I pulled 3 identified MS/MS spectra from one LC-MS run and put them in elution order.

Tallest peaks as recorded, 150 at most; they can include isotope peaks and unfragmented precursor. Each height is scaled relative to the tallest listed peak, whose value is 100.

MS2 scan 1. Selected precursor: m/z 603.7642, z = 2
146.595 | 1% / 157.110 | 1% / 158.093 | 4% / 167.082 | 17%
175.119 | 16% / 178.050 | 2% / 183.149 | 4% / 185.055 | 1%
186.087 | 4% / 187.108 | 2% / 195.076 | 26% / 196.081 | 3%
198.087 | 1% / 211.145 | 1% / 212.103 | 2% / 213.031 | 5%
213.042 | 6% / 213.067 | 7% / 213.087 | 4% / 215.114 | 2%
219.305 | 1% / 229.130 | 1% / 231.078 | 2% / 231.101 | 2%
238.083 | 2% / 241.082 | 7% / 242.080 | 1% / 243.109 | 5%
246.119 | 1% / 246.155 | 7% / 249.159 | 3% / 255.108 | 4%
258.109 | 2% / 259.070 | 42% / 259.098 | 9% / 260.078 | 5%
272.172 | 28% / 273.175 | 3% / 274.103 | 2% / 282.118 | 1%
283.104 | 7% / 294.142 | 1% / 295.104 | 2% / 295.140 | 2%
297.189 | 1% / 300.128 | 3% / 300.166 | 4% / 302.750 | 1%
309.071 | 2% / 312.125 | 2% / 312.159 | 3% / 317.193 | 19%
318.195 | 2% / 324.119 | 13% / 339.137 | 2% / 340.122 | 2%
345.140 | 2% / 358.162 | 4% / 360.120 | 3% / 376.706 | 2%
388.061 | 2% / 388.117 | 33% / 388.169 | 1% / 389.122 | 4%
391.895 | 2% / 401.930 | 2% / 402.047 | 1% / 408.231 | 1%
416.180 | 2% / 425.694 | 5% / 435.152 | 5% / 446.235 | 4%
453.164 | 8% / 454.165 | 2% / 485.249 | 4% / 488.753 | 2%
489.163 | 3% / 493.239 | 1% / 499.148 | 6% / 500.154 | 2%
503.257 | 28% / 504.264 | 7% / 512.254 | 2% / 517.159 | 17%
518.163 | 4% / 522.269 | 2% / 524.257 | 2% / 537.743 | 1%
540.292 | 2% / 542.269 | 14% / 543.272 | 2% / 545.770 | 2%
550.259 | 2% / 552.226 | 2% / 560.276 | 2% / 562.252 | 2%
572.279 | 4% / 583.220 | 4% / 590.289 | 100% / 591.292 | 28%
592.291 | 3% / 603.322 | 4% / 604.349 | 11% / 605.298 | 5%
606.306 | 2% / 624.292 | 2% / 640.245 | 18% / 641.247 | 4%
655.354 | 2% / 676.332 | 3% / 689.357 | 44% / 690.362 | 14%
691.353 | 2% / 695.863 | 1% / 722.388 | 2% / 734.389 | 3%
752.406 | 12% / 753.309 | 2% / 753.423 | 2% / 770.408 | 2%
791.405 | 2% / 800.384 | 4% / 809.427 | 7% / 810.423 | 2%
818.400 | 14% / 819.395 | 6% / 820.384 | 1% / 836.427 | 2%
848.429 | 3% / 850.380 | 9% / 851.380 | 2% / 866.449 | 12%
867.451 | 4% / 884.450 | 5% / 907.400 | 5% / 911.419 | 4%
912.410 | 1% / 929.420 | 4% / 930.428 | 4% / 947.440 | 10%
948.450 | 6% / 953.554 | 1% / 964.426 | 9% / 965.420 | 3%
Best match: QMEEVSGEAAR
Probability correct: 90%
Modifications: none | Mass error: -17.2 ppm | Order taken from the database: Q1-M2
What each peak is: 157.110 [y1-H2O], 158.093 [y1-NH3], 175.119 [y1], 229.130 [y2-NH3], 246.155 [y2], 258.109 [internal GEA], 274.103 [internal SGE], 300.166 [y3-NH3], 317.193 [y3], 318.195 [y3 isotope], 345.140 [internal SGEA], 358.162 [internal EEV], 446.235 [y4], 485.249 [y5-H2O], 503.257 [y5], 504.264 [y5 isotope], 572.279 [y6-H2O], 590.289 [y6], 591.292 [y6 isotope], 592.291 [y6 2nd isotope], 689.357 [y7], 690.362 [y7 isotope], 800.384 [y8-H2O], 818.400 [y8], 947.440 [y9], 948.450 [y9 isotope]

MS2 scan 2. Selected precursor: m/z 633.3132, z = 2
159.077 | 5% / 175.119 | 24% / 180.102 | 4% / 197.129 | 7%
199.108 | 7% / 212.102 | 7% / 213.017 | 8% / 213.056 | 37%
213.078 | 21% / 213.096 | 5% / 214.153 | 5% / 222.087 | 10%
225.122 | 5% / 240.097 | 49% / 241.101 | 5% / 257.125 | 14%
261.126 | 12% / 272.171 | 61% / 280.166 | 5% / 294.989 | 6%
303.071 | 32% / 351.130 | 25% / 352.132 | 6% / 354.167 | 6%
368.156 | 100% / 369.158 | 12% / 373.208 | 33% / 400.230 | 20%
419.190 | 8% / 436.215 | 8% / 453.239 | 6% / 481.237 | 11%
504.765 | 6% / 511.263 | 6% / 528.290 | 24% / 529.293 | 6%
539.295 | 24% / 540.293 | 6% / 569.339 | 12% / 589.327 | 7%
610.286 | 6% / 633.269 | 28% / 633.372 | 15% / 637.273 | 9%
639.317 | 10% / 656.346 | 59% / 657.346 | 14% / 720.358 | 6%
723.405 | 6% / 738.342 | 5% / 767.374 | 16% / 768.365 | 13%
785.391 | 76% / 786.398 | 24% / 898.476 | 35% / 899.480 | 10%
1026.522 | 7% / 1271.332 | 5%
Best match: [Gln->pyro-Glu]-QQQLEQQQPR
Probability correct: 99%
Modifications: cyclisation to pyroglutamate on the N-terminus | Mass error: -3.3 ppm | Order taken from the database: Q1-Q2
What each peak is: 175.119 [y1], 212.102 [a2], 222.087 [b2-H2O], 240.097 [b2], 241.101 [b2 isotope], 257.125 [internal QQ], 272.171 [y2], 351.130 [b3-NH3], 352.132 [b3-NH3 isotope], 368.156 [b3], 369.158 [b3 isotope], 400.230 [y3], 481.237 [b4], 504.765 [y8-H2O++], 511.263 [y4-NH3], 528.290 [y4], 529.293 [y4 isotope], 610.286 [b5], 639.317 [y5-NH3], 656.346 [y5], 657.346 [y5 isotope], 738.342 [b6], 767.374 [y6-H2O], 768.365 [y6-NH3], 785.391 [y6], 786.398 [y6 isotope], 898.476 [y7], 899.480 [y7 isotope], 1026.522 [y8]

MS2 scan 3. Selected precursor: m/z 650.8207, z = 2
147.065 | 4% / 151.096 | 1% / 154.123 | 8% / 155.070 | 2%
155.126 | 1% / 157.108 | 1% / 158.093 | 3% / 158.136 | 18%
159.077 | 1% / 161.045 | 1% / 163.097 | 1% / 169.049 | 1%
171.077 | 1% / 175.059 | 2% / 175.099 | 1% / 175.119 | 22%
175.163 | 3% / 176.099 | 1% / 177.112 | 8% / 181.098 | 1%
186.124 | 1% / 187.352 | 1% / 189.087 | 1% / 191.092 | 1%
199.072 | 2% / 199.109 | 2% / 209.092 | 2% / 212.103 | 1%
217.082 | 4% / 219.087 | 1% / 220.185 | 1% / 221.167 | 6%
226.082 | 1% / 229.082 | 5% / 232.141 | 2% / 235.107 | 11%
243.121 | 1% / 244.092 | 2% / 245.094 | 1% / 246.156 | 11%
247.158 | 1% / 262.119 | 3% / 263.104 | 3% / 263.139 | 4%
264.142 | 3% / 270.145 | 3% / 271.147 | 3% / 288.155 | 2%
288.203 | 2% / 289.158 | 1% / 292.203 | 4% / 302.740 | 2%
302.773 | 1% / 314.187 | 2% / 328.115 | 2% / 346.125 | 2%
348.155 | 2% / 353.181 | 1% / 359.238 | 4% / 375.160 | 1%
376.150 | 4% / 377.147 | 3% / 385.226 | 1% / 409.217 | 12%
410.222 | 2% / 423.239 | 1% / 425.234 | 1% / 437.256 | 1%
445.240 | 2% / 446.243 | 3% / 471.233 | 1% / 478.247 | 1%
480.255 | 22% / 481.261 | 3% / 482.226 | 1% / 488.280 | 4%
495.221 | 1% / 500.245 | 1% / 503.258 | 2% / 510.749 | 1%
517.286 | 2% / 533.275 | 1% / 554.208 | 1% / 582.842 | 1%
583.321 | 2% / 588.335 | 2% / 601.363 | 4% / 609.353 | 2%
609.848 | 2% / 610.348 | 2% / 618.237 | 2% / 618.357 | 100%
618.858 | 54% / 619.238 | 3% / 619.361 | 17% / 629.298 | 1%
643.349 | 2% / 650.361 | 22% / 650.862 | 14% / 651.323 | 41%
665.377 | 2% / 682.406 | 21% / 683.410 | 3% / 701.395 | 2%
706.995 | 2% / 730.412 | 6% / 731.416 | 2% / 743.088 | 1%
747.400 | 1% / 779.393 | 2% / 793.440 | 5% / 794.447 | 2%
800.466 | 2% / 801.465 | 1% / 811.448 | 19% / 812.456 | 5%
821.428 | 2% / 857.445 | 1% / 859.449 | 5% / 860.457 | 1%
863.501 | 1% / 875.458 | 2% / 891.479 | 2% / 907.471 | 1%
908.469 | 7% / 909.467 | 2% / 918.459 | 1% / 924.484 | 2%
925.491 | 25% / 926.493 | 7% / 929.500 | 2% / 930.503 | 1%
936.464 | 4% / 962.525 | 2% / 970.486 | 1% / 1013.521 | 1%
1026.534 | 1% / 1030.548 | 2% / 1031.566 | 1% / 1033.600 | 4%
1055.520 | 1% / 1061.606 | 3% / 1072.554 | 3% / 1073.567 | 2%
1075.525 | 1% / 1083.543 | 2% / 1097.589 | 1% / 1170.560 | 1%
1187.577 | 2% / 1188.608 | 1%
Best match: QPSEEELEALR
Probability correct: 90%
Modifications: none | Mass error: -2.9 ppm | Source protein: NAD(P)H dehydrogenase (quinone) (CHLRE_10g455950v5, A0A2K3DBJ3) | Location: 293-303 | Order taken from the database: Q1-P2, S3-E4
What each peak is: 157.108 [y1-H2O], 158.093 [y1-NH3], 175.119 [y1], 209.092 [b2-NH3], 288.203 [y2], 359.238 [y3], 488.280 [y4], 554.208 [b5-NH3], 601.363 [y5], 730.412 [y6], 731.416 [y6 isotope], 859.449 [y7], 860.457 [y7 isotope], 970.486 [y8-H2O], 1075.525 [y9]

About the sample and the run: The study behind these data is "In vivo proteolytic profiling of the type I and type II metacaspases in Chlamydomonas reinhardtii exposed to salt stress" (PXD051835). Sampled organism(s): Chlamydomonas reinhardtii. The sample: material: cells; extract: N-terminal peptides enriched by strong cation exchange; mix: wild type (light label) and metacaspase mutant (heavy label). Protease: trypsin. Spectra were acquired by HCD fragmentation; the instrument was Q Exactive HF.